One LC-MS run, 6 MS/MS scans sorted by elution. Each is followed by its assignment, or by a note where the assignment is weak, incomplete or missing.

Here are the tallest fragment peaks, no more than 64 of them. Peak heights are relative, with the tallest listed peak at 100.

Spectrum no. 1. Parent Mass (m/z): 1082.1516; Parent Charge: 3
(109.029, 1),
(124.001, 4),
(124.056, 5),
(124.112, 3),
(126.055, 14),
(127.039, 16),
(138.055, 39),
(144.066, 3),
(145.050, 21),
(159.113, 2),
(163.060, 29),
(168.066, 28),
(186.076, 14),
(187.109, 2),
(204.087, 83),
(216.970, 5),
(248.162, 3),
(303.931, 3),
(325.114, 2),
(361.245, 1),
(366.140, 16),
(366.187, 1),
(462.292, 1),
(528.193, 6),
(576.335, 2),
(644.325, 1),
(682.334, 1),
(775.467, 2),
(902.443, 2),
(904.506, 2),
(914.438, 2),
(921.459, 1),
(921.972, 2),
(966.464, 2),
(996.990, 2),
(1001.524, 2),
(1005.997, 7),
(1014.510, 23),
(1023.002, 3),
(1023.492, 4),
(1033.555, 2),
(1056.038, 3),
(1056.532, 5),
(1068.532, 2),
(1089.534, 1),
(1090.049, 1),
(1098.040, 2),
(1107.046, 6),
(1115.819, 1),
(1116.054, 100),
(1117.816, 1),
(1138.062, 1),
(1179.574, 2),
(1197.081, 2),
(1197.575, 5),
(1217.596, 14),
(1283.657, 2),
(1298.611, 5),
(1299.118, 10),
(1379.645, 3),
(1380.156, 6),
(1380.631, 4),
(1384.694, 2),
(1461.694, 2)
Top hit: SVLEN[Glycan:HexNAc2Hex5]TTSYEEAKNTLTK (90%)
PTMs: an N-glycan of composition HexNAc2Hex5 on N5; Chemical formula: C132H218N24O69; Precursor mass error: +1.3 ppm; Protein match: Acid ceramidase (Asah1, Q9WV54); Species: Mus musculus; Observed mass: 3243.433 Da
Annotation:
  248.162 y2
  361.245 y3
  462.292 y4
  576.335 y5
  775.467 y7
  904.506 y8
  1033.555 y9
  1283.657 y11
  1384.694 y12
  921.459 y16(2+)
  187.109 b2
  644.325 b6
  159.113 a2
  138.055 ox HexNAc fragment
  144.066 ox HexNAc fragment
  168.066 ox HexNAc-2H2O
  186.076 ox HexNAc-H2O
  204.087 ox HexNAc
  366.140 ox HexHexNAc
  528.193 ox Hex2HexNAc
  1014.510 Y0(2+)
  1116.054 Y1(2+)
  1217.596 Y2(2+)
  1298.611 Y3(2+)
  1379.645 Y4(2+)
  1299.118 Y3(2+) 13C
  1380.156 Y4(2+) 13C

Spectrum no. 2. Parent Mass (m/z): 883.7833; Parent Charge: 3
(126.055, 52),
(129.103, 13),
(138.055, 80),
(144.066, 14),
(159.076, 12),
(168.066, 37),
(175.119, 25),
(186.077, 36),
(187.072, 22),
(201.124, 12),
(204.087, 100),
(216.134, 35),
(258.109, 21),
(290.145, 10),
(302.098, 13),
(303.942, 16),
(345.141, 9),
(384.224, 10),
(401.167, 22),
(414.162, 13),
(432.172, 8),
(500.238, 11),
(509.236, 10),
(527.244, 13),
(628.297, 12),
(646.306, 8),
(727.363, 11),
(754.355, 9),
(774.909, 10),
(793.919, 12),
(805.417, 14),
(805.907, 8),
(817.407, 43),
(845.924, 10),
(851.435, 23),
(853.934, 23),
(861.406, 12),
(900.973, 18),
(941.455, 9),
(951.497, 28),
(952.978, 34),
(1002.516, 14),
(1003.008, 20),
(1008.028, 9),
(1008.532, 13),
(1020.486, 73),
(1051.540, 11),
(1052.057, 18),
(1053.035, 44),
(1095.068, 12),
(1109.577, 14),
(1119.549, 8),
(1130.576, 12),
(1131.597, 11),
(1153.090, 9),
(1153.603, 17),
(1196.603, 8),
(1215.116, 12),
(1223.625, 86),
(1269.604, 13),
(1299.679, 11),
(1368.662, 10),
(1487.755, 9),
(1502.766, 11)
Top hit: ADASSLTVDVTSPASKVPTTVEDR, carrying O-linked sugar of composition HexNAc1 (+203.079 Da) at an undetermined site (90%)
Observed mass: 2648.328 Da
Annotation:
  175.119 y1
  290.145 y2
  817.407 y7
  1131.597 y10
  1299.679 y12
  1487.755 y14
  793.919 y15(2+)
  851.435 y16(2+)
  900.973 y17(2+)
  951.497 y18(2+)
  1008.028 y19(2+)
  1051.540 y20(2+)
  1095.068 y21(2+)
  1130.576 y22(2+)
  187.072 b2
  258.109 b3
  345.141 b4
  432.172 b5
  646.306 b7
  500.238 y4-H2O
  414.162 b5-H2O
  527.244 b6-H2O
  628.297 b7-H2O
  727.363 b8-H2O
  941.455 b10-H2O
  159.076 a2
  138.055 ox HexNAc fragment
  144.066 ox HexNAc fragment
  168.066 ox HexNAc-2H2O
  186.077 ox HexNAc-H2O
  204.087 ox HexNAc
  1223.625 Y0(2+)
  201.124 int. SL
  216.134 int. SK
  384.224 int. PASK
  1008.532 y19(2+) 13C

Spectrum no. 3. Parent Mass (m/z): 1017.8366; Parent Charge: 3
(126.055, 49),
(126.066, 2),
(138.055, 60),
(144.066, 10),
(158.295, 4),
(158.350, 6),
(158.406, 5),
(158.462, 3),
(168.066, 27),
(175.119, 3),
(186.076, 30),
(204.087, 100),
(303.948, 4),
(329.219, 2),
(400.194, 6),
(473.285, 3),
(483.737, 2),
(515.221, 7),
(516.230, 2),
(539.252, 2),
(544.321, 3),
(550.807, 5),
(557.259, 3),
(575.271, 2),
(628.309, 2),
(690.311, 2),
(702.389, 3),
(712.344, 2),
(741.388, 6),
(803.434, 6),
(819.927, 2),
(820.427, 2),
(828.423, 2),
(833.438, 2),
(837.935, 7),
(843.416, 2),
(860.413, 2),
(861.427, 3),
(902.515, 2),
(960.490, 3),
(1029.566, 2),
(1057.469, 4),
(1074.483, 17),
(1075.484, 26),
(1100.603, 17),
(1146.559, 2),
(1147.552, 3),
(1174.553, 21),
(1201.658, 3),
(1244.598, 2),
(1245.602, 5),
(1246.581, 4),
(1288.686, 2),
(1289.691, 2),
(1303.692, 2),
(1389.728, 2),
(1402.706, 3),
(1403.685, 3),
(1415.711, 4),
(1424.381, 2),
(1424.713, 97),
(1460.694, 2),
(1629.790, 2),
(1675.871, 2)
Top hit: RQDDLISC[Carbamidomethyl]SVPSTTSTPTVTSAAGLQR plus O-linked sugar of composition HexNAc1 (+203.079 Da), site not determined (90%)
Observed mass: 3050.488 Da
Annotation:
  175.119 y1
  473.285 y4
  544.321 y5
  702.389 y7
  803.434 y8
  902.515 y9
  1100.603 y11
  550.807 y11(2+)
  1201.658 y12
  1288.686 y13
  1389.728 y14
  837.935 y17(2+)
  400.194 b3
  515.221 b4
  628.309 b5
  741.388 b6
  828.423 b7
  1075.484 b9
  1174.553 b10
  1057.469 b9-H2O
  1146.559 a10
  138.055 ox HexNAc fragment
  144.066 ox HexNAc fragment
  168.066 ox HexNAc-2H2O
  186.076 ox HexNAc-H2O
  204.087 ox HexNAc
  1424.713 Y0(2+)
  575.271 int. PSTTST
  1147.552 a10 13C
  1289.691 y13 13C

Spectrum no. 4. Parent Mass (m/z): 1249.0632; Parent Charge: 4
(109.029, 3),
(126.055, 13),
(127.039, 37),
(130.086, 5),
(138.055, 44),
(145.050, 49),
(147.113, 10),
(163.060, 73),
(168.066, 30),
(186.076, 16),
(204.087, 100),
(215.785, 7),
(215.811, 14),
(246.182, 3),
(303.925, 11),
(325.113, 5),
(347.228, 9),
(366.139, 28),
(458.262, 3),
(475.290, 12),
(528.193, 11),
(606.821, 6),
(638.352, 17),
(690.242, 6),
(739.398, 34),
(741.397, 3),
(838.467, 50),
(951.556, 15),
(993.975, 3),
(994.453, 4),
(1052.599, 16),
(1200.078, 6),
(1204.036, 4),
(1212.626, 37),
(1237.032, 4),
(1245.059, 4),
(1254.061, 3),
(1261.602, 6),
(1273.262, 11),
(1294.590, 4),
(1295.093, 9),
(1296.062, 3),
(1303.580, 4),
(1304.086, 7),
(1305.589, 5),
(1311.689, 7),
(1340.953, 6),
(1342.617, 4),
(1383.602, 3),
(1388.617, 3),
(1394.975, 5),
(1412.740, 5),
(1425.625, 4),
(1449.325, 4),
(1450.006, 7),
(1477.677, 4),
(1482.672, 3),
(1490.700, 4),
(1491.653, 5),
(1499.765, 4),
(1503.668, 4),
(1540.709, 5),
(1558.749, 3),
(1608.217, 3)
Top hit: no reliable match
Observed mass: 4992.224 Da

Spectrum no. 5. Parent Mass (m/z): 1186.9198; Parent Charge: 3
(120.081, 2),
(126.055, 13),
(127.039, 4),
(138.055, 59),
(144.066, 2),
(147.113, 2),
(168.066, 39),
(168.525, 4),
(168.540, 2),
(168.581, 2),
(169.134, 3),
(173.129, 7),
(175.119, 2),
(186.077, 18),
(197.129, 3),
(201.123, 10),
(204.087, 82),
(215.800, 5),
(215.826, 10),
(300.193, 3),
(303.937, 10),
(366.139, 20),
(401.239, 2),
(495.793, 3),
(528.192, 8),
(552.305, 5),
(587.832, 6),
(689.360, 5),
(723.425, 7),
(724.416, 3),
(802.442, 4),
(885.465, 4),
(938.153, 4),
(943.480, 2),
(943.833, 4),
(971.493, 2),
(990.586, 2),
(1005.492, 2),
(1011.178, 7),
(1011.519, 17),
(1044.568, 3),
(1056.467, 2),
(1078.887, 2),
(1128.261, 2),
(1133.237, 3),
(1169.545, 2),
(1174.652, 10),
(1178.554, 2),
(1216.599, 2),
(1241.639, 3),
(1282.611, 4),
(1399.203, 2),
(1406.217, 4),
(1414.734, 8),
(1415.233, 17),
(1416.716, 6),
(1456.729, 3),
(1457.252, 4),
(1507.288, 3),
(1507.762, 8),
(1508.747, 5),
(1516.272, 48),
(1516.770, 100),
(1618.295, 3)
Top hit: TVVTEAGNLLKDN[Glycan:HexNAc2Hex2]ATQEEILHYLEK (90%)
PTMs: an N-glycan of composition HexNAc2Hex2 on N13; Chemical formula: C152H248N34O63; Precursor mass error: +3.6 ppm; Protein match: Prosaposin (Psap, Q61207); Species: Mus musculus; Observed mass: 3557.738 Da
Annotation:
  147.113 y1
  552.305 y4
  689.360 y5
  802.442 y6
  1044.568 y8
  201.123 b2
  300.193 b3
  401.239 b4
  885.465 b9
  1456.729 y12-NH3
  1005.492 b19-NH3(2+)
  173.129 a2
  138.055 ox HexNAc fragment
  144.066 ox HexNAc fragment
  168.066 ox HexNAc-2H2O
  186.077 ox HexNAc-H2O
  204.087 ox HexNAc
  366.139 ox HexHexNAc
  528.192 ox Hex2HexNAc
  943.480 Y0(3+)
  1011.178 Y1(3+)
  1078.887 Y2(3+)
  1414.734 Y0(2+)
  1516.272 Y1(2+)
  1011.519 Y1(3+) 13C
  1415.233 Y0(2+) 13C
  1516.770 Y1(2+) 13C

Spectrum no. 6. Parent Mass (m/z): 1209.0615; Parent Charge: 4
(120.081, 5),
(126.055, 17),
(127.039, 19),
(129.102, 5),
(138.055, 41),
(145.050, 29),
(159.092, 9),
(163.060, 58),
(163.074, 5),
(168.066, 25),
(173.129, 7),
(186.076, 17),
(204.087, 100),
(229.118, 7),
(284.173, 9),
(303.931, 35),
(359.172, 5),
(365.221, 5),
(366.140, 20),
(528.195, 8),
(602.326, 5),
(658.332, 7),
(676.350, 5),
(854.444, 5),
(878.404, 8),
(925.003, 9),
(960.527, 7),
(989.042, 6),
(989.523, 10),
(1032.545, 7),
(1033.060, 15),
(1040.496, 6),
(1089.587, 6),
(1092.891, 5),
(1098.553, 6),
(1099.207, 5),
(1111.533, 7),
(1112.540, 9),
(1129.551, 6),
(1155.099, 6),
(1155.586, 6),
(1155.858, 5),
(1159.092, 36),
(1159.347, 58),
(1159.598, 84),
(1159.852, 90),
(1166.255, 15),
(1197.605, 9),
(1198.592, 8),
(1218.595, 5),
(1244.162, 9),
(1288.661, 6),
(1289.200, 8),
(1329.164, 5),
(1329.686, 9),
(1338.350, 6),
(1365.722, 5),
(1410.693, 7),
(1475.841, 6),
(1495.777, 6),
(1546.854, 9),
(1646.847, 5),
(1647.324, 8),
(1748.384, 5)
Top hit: ATWFGLYYN[Glycan:HexNAc2Hex7]LSGAGFYPHPIGLELLIDHK (90%)
PTMs: an N-glycan of composition HexNAc2Hex7 on N9; Chemical formula: C218H322N38O85; Precursor mass error: +2.6 ppm; Protein match: Amine oxidase [copper-containing] 3 (Aoc3, O70423); Species: Mus musculus; Observed mass: 4832.217 Da
Annotation:
  284.173 y2
  925.003 y16(2+)
  960.527 y17(2+)
  989.042 y18(2+)
  1032.545 y19(2+)
  1365.722 y24(2+)
  359.172 b3
  676.350 b6
  129.102 y1-H2O
  658.332 b6-H2O
  138.055 ox HexNAc fragment
  168.066 ox HexNAc-2H2O
  186.076 ox HexNAc-H2O
  204.087 ox HexNAc
  366.140 ox HexHexNAc
  528.195 ox Hex2HexNAc
  1646.847 Y0(2+)
  1748.384 Y1(2+)
  120.081 imm F
  159.092 imm W

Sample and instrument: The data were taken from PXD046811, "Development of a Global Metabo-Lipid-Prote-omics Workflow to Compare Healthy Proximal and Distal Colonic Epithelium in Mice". Organism(s): Mus musculus. The proteins underwent trypsin digestion. Instrument used: Q Exactive HF-X. Fragmentation used: HCD.